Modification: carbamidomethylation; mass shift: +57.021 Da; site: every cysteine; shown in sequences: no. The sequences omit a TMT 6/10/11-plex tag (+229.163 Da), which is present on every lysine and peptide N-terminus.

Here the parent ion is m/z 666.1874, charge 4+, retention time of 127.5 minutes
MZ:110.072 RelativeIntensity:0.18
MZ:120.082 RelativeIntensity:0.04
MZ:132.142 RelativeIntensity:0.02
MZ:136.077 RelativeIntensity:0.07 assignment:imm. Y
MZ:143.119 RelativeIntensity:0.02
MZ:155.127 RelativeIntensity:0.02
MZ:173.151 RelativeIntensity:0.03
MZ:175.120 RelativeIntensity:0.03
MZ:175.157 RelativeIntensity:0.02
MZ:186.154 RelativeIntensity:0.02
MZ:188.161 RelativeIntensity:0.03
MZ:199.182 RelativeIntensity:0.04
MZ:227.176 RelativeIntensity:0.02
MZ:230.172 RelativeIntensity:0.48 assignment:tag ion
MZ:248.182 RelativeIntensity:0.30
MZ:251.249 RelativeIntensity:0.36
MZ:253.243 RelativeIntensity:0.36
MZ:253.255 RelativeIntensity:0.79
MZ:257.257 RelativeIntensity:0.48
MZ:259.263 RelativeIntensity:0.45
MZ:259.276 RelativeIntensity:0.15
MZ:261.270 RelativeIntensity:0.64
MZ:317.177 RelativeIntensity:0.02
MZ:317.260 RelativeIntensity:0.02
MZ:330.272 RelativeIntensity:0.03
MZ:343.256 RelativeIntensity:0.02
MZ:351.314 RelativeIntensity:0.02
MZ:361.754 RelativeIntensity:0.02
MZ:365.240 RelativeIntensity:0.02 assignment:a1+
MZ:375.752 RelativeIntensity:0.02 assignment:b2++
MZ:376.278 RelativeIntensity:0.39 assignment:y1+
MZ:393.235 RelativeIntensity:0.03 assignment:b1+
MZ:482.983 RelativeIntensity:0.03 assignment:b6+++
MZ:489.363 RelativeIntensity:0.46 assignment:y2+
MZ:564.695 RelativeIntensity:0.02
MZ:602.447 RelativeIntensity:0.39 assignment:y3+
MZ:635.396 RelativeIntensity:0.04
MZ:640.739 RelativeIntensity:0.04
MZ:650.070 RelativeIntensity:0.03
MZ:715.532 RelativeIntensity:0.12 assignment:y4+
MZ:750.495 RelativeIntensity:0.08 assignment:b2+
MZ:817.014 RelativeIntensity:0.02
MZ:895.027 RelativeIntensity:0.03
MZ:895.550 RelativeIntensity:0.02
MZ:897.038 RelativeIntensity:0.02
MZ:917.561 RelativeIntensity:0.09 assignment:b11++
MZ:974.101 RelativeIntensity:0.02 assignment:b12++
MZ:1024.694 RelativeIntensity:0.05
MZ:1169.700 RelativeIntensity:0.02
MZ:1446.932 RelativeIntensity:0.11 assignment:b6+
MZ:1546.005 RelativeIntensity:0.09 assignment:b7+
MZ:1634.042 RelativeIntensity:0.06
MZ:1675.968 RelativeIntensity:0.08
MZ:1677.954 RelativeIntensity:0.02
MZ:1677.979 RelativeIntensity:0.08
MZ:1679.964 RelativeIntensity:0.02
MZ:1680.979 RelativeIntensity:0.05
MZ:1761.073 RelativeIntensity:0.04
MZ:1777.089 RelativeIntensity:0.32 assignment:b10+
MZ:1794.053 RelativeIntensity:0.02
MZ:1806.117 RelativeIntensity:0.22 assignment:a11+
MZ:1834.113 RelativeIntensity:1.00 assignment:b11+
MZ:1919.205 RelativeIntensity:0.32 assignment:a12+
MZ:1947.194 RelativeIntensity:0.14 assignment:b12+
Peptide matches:
#1 YKPIKEVSSGGIILLK	confident, 99%
Modified residues: only the fixed ones | Formula: C114[13C]16H221N23[15N]4O30 | Calculated monoisotopic mass: 2660.7016 Da | Mass error: +7.1 ppm | Share of listed intensity explained: 48% | Bond coverage: 10 of 15 | Protein: 26S proteasome regulatory subunit N2 (MGAL_10B062801, A0A8B6GSK5) | Protein positions: 323-338 | Taxon: Mytilus galloprovincialis | Order taken from the database: P3-E6, S8-G10

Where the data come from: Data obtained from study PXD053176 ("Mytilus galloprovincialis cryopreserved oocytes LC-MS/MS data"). Species of origin: Mytilus galloprovincialis. Recorded for this sample: material: oocytes; multiplexed conditions: seawater control, DMSO 1.5 M, ethylene glycol 1.5 M, each cryoprotectant with flash freezing or monitored slow freezing; fraction: 8. Proteins were digested with trypsin. Mass spectrometer used: LTQ Orbitrap Elite.